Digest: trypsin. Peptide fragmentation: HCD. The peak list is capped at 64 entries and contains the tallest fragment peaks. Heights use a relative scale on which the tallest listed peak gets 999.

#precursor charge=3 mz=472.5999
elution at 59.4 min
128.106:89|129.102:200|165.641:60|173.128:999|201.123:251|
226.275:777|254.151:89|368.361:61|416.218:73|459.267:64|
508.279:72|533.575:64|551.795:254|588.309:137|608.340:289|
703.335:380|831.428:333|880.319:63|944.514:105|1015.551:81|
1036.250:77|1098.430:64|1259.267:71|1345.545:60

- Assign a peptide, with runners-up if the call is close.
  TVLSAIKDENLGR [secure, 99%]

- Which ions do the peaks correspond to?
  173.128 (a_2); 201.123 (b_2); 416.218 (y_7^2); 459.267 (y_4); 508.279 (y_9^2); 551.795 (y_10^2); 588.309 (y_5); 608.340 (y_11^2); 703.335 (y_6); 831.428 (y_7); 944.514 (y_8); 1015.551 (y_9)